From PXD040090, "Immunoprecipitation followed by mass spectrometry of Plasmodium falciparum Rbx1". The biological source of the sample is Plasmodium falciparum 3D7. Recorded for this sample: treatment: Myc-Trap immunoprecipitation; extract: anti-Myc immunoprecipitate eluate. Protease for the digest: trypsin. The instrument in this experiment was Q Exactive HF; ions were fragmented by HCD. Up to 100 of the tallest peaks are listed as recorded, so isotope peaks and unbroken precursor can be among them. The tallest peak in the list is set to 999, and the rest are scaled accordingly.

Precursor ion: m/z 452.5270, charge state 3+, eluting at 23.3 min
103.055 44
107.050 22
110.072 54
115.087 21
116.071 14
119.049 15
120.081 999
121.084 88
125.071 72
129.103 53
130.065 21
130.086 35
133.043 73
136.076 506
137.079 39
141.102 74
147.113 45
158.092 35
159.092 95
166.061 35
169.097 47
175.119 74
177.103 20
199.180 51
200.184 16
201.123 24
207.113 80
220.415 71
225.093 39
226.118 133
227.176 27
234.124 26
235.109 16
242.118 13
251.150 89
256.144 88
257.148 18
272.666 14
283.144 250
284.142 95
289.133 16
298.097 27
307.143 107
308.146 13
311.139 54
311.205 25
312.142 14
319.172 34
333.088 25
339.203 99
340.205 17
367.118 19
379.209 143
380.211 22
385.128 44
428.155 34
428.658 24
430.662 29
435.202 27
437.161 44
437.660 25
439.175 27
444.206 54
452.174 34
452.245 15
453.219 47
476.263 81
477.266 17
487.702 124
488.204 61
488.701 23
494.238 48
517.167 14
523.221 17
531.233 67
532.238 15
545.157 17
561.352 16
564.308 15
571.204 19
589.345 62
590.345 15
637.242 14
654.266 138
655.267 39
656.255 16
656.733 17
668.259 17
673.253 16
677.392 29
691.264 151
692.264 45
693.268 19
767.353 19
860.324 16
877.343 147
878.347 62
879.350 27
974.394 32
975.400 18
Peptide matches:
#1 FYAPWC[Carbamidomethyl]SHC[Carbamidomethyl]K (secure, 99%)
PTMs: carbamidomethylation on C6 and carbamidomethylation on C9
Calculated monoisotopic mass: 1354.5587 Da
Backbone bonds with an ion: 8 of 9
Protein match: Thioredoxin-related protein, putative (PF3D7_1352500, Q8IDH5)
Protein positions: 52-61
Taxon: Plasmodium falciparum
Measured neutral mass: 1354.559 Da
Order not shown by the fragments: F1-Y2
Labelled peaks:
mz,ion
110.072,Imm-H
120.081,Imm-F
121.084,Imm-F isotope
129.103,y1-H2O
130.086,y1-NH3
133.043,Imm-C(cam)
136.076,Imm-Y
137.079,Imm-Y isotope
141.102,int AP-CO
147.113,y1
159.092,Imm-W
169.097,int AP
207.113,int YA-CO
235.109,int YA
283.144,a2
289.133,y2-H2O
298.097,int HC[Carbamidomethyl]
307.143,y2
308.146,y2 isotope
311.139,b2
312.142,b2 isotope
367.118,int C[Carbamidomethyl]SH-H2O
385.128,int C[Carbamidomethyl]SH
430.662,y6-NH3++
439.175,y6++
444.206,y3
487.702,y7++
488.204,y7++ isotope
488.701,y7++ 2nd isotope
523.221,y8++
531.233,y4
532.238,y4 isotope
545.157,int C[Carbamidomethyl]SHC[Carbamidomethyl]
571.204,int WC[Carbamidomethyl]SH
668.259,int PWC[Carbamidomethyl]SH
673.253,y5-H2O
691.264,y5
692.264,y5 isotope
693.268,y5 2nd isotope
860.324,y6-NH3
877.343,y6
878.347,y6 isotope
879.350,y6 2nd isotope
974.394,y7
975.400,y7 isotope